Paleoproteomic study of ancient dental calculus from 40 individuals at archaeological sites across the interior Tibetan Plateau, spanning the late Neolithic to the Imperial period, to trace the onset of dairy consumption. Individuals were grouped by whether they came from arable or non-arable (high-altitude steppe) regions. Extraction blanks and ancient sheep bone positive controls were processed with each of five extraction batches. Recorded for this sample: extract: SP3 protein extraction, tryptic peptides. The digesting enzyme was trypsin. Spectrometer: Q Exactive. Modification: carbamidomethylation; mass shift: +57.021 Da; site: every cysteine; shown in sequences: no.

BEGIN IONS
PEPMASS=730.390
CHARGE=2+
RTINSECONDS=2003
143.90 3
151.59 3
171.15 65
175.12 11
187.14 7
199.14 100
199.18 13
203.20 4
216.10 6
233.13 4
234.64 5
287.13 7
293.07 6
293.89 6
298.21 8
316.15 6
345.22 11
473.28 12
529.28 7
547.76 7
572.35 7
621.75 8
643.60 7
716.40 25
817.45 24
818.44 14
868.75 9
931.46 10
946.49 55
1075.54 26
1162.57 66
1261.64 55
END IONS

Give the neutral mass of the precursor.
Evaluating 2 × (m/z − 1.00728) gives 1458.765 Da.

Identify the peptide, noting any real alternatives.
1. VVVSEQ[+0.9840]TGSVQGIR | very strong, 98%

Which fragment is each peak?
175.12 y(1)
345.22 y(3)
473.28 y(4)
572.35 y(5)
716.40 y(7)
817.45 y(8)
946.49 y(9)
1075.54 y(10)
1162.57 y(11)
1261.64 y(12)
199.14 b(2)
298.21 b(3)
171.15 a(2)
316.15 internal VSE

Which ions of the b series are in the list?
b2 and b3.

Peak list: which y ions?
y1, y3, y4, y5, y7, y8, y9, y10, y11 and y12.

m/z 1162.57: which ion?
m/z 1162.57 = y(11); the last 11 residues (SEQTGSVQGIR), charge 1+.

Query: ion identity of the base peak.
The signal at m/z 199.14 corresponds to b(2), namely the first 2 residues (VV), charge 1+.